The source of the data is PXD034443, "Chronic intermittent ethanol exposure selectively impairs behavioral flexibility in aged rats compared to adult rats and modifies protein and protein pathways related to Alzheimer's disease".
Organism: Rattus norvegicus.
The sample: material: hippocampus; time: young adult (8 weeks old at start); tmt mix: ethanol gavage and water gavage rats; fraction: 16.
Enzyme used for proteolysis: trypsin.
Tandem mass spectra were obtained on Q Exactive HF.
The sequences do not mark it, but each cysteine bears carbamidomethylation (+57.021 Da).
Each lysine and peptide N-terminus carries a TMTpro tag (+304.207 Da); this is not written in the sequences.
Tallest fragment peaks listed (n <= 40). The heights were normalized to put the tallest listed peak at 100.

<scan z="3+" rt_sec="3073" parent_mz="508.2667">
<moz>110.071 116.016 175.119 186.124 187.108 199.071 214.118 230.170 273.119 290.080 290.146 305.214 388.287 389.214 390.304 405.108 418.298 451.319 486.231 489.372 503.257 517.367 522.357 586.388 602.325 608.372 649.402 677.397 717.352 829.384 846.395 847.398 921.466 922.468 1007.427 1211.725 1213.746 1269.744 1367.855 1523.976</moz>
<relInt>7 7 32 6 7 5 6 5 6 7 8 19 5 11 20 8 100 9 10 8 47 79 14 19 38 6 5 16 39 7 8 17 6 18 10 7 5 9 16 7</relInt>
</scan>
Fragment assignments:
175.119 → y1+ +R
290.146 → y2+ +D
389.214 → y3+ +V
503.257 → y4+ +N
602.325 → y5+ +V
717.352 → y6+ +D
846.395 → y7+ +E
418.298 → b1+ +L
517.367 → b2+ +V
677.397 → b3+ +C
921.466 → b5+ +ED
273.119 → y2-NH3+
486.231 → y4-NH3+
390.304 → a1+
489.372 → a2+
649.402 → a3+
186.124 → int. VN-CO
214.118 → int. VN
290.080 → int. CE
405.108 → int. CED
305.214 → cleaved tag
Candidates, best first:
#1 LVCEDVNVDR 99%
Molecular formula: C57[13C]7H108N16[15N]2O22S | Theoretical neutral mass: 1521.7782 Da | Explained intensity: 73% | Backbone bonds with an ion: 9 of 9 | Protein match: Rap1 GTPase-activating protein (Rap1gap, A0A8I5ZN32) | Stretches of unproven order: none